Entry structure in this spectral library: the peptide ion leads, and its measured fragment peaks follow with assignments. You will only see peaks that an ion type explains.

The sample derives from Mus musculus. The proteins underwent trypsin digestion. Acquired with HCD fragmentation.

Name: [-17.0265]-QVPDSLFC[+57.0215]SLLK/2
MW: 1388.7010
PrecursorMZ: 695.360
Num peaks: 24
120.080 7 Imm-F
129.102 8 y1-H2O+
130.086 14 y1-NH3+
147.112 19 y1+
183.113 11 a2+
185.092 23 int. PD-CO
213.087 70 int. PD
260.197 21 y2+
282.109 49 int. PDS-H2O
300.119 48 int. PDS
361.155 14 int. C[+57.0215]SL
373.283 12 y3+
395.140 10 int. FC[+57.0215]S
460.314 22 y4+
492.209 12 b5-H2O+
581.305 15 y10-H2O++
590.309 29 y10++
620.346 44 y5+
767.415 100 y6+
880.496 31 y7+
967.535 59 y8+
1064.537 8 y9-H2O+
1065.545 9 y9-NH3+
1082.553 62 y9+
Assignment confidence: very strong, 99%

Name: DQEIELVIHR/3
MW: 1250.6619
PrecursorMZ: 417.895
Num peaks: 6
175.119 67 y1+
312.179 74 y2+
425.264 100 y3+
524.332 59 y4+
637.417 47 y5+
766.461 33 y6+
Assignment confidence: very strong, 99%

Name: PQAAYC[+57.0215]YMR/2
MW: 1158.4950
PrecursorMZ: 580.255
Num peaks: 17
136.075 7 Imm-Y
175.118 11 y1+
198.124 13 a2+
200.104 3 int. QA
226.119 30 b2+
289.135 6 y2-NH3+
297.156 13 b3+
324.101 5 int. YC[+57.0215]
368.194 4 b4+
469.222 8 y3+
571.747 4 precursor-NH3++
629.253 18 y4+
792.316 30 y5+
863.356 36 y6+
934.393 100 y7+
1045.431 25 y8-NH3+
1062.451 43 y8+
Assignment confidence: very strong, 99%

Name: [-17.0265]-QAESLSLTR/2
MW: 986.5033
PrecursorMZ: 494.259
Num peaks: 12
155.081 14 a2+
175.119 10 y1+
183.076 13 b2+
259.140 6 y2-NH3+
276.167 15 y2+
312.120 9 b3+
381.139 13 b4-H2O+
389.251 18 y3+
458.269 7 y4-H2O+
476.283 100 y4+
589.366 23 y5+
676.396 37 y6+
Assignment confidence: very strong, 99%